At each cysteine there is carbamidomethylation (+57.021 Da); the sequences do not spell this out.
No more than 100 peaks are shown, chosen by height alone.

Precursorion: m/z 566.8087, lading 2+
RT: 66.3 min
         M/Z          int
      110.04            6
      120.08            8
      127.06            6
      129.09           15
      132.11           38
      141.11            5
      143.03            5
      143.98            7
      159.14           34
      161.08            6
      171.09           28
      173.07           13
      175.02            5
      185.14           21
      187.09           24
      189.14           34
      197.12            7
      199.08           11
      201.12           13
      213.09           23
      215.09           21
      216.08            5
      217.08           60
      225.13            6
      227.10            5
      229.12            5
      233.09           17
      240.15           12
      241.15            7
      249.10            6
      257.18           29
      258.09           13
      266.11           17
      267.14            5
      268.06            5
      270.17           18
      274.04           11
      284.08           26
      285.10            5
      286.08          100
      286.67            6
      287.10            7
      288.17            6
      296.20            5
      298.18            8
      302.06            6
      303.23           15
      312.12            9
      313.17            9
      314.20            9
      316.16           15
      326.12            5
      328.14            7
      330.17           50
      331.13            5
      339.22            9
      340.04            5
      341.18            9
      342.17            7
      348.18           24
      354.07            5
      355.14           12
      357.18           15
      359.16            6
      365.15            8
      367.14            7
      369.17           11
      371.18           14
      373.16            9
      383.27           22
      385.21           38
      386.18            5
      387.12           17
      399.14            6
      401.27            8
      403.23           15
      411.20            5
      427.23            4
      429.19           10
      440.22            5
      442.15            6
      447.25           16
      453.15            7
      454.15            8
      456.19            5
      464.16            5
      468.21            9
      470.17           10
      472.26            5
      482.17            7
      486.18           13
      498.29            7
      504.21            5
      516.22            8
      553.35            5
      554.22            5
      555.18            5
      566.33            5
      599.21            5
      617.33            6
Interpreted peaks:
ion	m/z
y3	348.18
y4	447.25
b4	385.21
b5	498.29
y3-H2O	330.17
y6-H2O	617.33
Peptide matches:
1) GDIVLTSVDTL - 0.90
Molecular formula: C49H85N11O19; Theoretical neutral mass: 1131.6023 Da; Precursor mass error: +0.5 ppm

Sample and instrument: Digestion of the proteins employed trypsin. The technique used to fragment the peptides was HCD.